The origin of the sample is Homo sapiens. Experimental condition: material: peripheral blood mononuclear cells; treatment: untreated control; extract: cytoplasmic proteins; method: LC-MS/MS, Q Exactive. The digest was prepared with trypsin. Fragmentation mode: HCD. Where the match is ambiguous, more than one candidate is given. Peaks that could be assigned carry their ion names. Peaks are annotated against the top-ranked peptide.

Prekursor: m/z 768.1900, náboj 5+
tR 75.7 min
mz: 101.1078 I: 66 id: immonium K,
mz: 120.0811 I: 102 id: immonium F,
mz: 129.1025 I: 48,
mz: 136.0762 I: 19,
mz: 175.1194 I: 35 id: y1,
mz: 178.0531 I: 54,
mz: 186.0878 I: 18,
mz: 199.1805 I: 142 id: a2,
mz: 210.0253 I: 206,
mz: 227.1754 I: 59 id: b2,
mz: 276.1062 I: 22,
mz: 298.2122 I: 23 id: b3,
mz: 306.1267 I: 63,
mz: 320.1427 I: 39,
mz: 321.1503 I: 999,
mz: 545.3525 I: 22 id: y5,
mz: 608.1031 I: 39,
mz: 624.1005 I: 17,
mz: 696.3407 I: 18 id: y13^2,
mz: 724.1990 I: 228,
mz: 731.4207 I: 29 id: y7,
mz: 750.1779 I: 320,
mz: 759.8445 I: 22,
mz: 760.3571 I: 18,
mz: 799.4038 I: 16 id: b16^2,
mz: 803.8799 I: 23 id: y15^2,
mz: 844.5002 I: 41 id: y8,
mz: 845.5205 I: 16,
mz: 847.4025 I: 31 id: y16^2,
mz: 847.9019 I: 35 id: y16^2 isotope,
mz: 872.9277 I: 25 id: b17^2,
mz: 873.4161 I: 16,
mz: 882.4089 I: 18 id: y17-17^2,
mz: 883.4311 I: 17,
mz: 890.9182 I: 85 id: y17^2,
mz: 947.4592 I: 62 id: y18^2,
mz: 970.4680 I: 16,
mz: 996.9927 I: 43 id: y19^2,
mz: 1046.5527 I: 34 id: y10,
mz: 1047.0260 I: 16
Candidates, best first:
1. LIAASSRPNQASSEGQFVVLSSSQSEESDLGEGGKKR isolated at M+1 (confidence 90%)
Molecular formula: C159H263N49O61
Theoretical neutral mass: 3834.8984 Da
Share of listed intensity explained: 29%
Bonds covered: 15 of 36
Protein match: DCC-interacting protein 13-alpha (APPL1, Q9UKG1)
Location: 669-705
Precursor neutral mass: 3835.914 Da (M+1 peak)
Order taken from the database: A4-Q16, S23-Q24, S25-E27, S28-D29, G31-E32, G33-K36